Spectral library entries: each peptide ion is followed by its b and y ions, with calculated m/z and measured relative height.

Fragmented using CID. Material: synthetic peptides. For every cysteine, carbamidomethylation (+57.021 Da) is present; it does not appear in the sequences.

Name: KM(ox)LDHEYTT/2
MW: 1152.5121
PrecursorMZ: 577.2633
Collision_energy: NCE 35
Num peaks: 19
221.113 6 y2
276.138 1 b2
321.157 1 b5++
384.177 3 y3
385.679 7 b6++
389.222 2 b3
467.210 30 b7++
504.249 12 b4
513.216 2 y8++
513.219 2 y4
517.734 100 b8++
641.308 9 b5
650.278 4 y5
765.305 3 y6
770.350 14 b6
878.389 3 y7
933.413 17 b7
1025.424 8 y8
1034.461 2 b8

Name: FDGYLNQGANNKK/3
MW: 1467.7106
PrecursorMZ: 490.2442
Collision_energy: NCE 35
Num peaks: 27
147.113 1 y1
195.129 1 y3++
252.150 1 y4++
263.103 14 b2
275.208 1 y2
316.180 1 y6++
320.124 2 b3
380.209 1 y7++
389.251 1 y3
437.230 9 y8++
483.187 2 b4
493.773 5 y9++
503.294 1 y4
574.331 1 y5
575.304 6 y10++
596.271 1 b5
603.815 100 y11++
631.352 1 y6
661.328 29 y12++
661.810 29 b12++
710.314 1 b6
759.411 1 y7
873.454 1 y8
895.394 1 b8
966.432 1 b9
986.538 1 y9
1080.474 1 b10

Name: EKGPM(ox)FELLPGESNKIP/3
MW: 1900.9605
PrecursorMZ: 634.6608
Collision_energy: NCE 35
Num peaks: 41
229.155 1 y2
236.150 1 y4++
258.145 1 b2
280.131 1 b5++
315.166 1 b3
344.187 1 y6++
353.665 1 b6++
357.250 1 y3
372.698 1 y7++
412.219 1 b4
418.186 1 b7++
421.224 3 y8++
471.293 1 y4
474.728 1 b8++
477.766 1 y9++
531.270 3 b9++
534.308 1 y10++
559.254 1 b5
579.797 1 b10++
608.308 1 b11++
672.364 1 y12++
672.829 1 b12++
687.367 1 y6
706.323 1 b6
716.345 1 b13++
744.389 1 y7
773.366 1 b14++
794.408 1 y14++
822.919 1 y15++
835.365 1 b7
837.414 18 b15++
841.441 2 y8
893.956 100 b16++
948.450 1 b8
954.525 1 y9
1061.534 2 b9
1067.609 1 y10
1158.586 1 b10
1215.608 1 b11
1343.721 1 y12
1344.650 1 b12

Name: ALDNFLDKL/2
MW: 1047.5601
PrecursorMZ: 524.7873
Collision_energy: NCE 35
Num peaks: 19
185.128 20 b2
260.197 17 y2
300.155 13 b3
318.192 1 y5++
375.213 30 y6++
375.224 30 y3
414.198 9 b4
432.727 8 y7++
459.240 58 b8++
488.308 29 y4
489.269 15 y8++
561.267 20 b5
635.376 12 y5
674.351 15 b6
749.419 22 y6
789.378 33 b7
864.446 100 y7
917.473 53 b8
977.530 1 y8

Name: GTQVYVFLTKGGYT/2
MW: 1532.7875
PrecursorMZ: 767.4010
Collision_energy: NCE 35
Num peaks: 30
283.129 2 y2
287.135 1 b3
340.150 1 y3
370.203 1 y7++
386.203 2 b4
397.172 3 y4
493.271 1 y9++
525.267 15 y5
549.267 4 b5
569.319 1 b10++
597.830 1 b11++
624.337 1 y11++
626.314 19 y6
626.340 19 b12++
648.335 8 b6
688.366 2 y12++
707.872 100 b13++
739.398 7 y7
795.404 4 b7
886.467 13 y8
908.488 10 b8
985.535 7 y9
1009.535 15 b9
1137.630 12 b10
1148.599 6 y10
1194.652 2 b11
1247.667 1 y11
1251.673 15 b12
1375.726 1 y12
1414.737 2 b13

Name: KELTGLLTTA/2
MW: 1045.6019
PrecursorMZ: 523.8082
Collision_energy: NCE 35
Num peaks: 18
191.103 36 y2
258.145 2 b2
292.150 34 y3
371.229 29 b3
378.237 3 b7++
405.234 56 y4
428.761 10 b8++
472.277 23 b4
479.284 100 b9++
518.318 1 y5
575.340 19 y6
642.382 93 b6
676.388 22 y7
755.466 77 b7
789.472 5 y8
856.514 94 b8
918.514 1 y9
957.562 14 b9

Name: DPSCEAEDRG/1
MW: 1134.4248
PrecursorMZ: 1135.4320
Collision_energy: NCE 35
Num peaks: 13
347.167 1 y3
460.150 1 b4
476.210 1 y4
547.247 1 y5
589.192 1 b5
660.229 1 b6
676.290 1 y6
789.272 1 b7
836.320 1 y7
904.299 1 b8
923.352 6 y8
1020.405 100 y9
1060.400 1 b9